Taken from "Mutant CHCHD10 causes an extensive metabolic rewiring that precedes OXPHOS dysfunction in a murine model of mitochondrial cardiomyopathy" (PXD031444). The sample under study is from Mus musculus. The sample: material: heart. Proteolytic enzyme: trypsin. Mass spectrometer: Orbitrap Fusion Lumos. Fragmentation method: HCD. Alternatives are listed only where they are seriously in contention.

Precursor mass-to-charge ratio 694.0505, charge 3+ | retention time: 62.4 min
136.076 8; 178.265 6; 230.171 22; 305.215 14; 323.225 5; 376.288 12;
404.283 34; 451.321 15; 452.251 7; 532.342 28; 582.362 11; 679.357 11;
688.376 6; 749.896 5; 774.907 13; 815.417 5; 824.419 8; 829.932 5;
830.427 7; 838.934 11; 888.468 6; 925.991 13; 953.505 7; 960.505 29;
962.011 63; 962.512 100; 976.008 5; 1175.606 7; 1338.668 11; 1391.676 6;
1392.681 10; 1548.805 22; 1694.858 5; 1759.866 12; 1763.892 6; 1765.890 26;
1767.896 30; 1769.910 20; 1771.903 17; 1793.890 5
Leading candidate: [TMTpro]-VQPIYGGTNEIMK[TMTpro] plus a sodium ion in place of a proton (+21.982 Da), site not determined (0.90)
Source protein: Long-chain specific acyl-CoA dehydrogenase, mitochondrial (Acadl, P51174)
Protein positions: 407-419
Annotated peaks: 136.076 is imm. Y; 305.215 is tag ion; 376.288 is a1; 404.283 is b1; 451.321 is y1; 532.342 is b2; 582.362 is y2; 688.376 is parent-NH3^3+; 774.907 is y11^2+; 829.932 is y12-H2O^2+; 830.427 is y12-NH3^2+; 838.934 is y12^2+; 960.505 is y5; 1175.606 is y8; 1338.668 is y9; 1548.805 is y11